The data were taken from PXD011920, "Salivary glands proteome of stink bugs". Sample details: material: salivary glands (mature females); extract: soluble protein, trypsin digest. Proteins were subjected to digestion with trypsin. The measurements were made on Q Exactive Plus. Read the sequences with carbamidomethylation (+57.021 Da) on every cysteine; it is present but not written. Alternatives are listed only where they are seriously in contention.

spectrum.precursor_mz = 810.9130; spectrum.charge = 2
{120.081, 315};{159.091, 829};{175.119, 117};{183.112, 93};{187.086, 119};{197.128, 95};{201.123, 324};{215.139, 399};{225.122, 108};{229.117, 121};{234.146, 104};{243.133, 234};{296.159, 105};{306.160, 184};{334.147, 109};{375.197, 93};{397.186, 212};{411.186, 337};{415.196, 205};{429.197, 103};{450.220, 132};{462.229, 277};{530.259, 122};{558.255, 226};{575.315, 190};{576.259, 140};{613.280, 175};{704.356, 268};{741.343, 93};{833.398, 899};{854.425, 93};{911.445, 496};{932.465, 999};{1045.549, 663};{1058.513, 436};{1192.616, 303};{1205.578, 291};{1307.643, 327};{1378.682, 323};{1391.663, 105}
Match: ELADFLVEEISAER
P(correct): 99%
Modifications: none
Formula: C71H113N17O26
Monoisotopic mass: 1619.8043 Da
Error: +4.4 ppm
Bonds covered: 11 of 13
Measured neutral mass: 1619.811 Da
Residues the ladder does not order: E1-L2, A12-E13
Peak annotations: 120.081 F immonium; 175.119 y1; 183.112 internal IS-H2O; 201.123 internal IS; 215.139 a2; 225.122 b2-H2O; 243.133 b2; 296.159 b3-H2O; 375.197 y3; 411.186 b4-H2O; 429.197 b4; 462.229 y4; 558.255 b5-H2O; 575.315 y5; 704.356 y6; 833.398 y7; 932.465 y8; 1045.549 y9; 1192.616 y10; 1307.643 y11; 1378.682 y12
Looks chimeric with: EVWFFGLQYTDSK (2+), giving 229.117 b2; 234.146 y2; 415.196 b3; 450.220 y4; 613.280 y5; 741.343 y6; 854.425 y7; 911.445 y8; 1058.513 y9; 1205.578 y10; 1391.663 y11